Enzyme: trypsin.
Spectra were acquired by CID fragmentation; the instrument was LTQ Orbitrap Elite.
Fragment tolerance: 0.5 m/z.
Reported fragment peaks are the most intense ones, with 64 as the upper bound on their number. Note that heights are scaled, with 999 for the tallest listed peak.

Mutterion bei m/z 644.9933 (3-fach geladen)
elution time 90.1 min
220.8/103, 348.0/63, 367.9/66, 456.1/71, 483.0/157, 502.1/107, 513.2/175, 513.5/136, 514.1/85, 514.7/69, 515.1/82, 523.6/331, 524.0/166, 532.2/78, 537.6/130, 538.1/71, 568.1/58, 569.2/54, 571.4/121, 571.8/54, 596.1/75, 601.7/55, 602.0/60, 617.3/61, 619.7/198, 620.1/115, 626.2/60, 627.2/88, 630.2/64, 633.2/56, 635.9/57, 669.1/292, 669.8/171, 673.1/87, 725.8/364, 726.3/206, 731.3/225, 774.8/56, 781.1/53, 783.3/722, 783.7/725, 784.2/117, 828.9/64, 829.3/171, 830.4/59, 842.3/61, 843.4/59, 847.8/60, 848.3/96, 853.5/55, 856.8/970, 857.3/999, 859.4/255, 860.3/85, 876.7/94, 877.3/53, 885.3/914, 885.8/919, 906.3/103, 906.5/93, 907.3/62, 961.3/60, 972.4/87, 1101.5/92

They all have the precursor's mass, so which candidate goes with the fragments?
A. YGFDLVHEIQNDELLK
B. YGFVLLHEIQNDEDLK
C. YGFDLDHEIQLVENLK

Option A.

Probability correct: 0.99
Explained peaks: 857.3 -> y14++; 885.8 -> y15++; 783.7 -> y13++; 725.8 -> y12++; 669.1 -> y11++; 859.4 -> y7; 731.3 -> y6; 619.7 -> y10++; 483.0 -> b4; 537.6 -> b9++; 502.1 -> y4; 1101.5 -> y9; 972.4 -> y8; 860.3 -> y7 13C; 596.1 -> b5; 367.9 -> b3; 617.3 -> y5; 842.3 -> y7-NH3; 602.0 -> b10++; 961.3 -> b8